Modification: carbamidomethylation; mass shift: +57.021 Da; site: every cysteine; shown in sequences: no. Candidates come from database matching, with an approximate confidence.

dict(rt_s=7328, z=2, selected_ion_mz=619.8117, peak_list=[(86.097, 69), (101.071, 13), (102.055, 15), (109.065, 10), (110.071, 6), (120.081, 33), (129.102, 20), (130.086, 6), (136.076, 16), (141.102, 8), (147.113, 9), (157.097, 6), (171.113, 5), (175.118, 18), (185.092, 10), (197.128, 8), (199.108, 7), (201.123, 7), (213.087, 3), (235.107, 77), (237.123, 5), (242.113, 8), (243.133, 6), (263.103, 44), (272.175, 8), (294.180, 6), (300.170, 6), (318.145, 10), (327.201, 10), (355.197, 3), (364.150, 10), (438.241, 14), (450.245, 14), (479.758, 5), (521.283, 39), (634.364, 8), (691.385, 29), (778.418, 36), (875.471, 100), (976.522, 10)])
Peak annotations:
175.118: y1
450.245: y4
521.283: y5
634.364: y6
691.385: y7
778.418: y8
875.471: y9
438.241: y9²⁺
976.522: y10
263.103: b2
364.150: b3
479.758: y10-H2O²⁺
235.107: a2
157.097: int. PS-CO
171.113: int. GI
185.092: int. PS
199.108: int. TP
242.113: int. PSG
355.197: int. PSGI
86.097: imm L/I
120.081: imm F
Call: DFTPSGIAGAFR
Assignment confidence: almost certain, 99%
Mods: none
Chemical formula: C56H83N15O17
Precursor error: -0.2 ppm
Share of listed intensity explained: 76%
Backbone bonds with an ion: 8 of 11
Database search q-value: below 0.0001
Protein: ATP synthase F(0) complex subunit f, mitochondrial (Atp5mf, P56135)
Protein positions: 28-39
Organism: Mus musculus
Order not fixed by the main ion series: D1-F2, G9-F11

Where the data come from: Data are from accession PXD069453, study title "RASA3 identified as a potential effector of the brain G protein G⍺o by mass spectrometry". Taxonomy: Mus musculus. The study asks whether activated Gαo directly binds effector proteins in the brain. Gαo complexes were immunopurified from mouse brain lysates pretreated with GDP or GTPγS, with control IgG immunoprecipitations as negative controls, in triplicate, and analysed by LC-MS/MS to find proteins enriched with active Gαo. Protein cleavage by trypsin. Which instrument? Q Exactive Plus.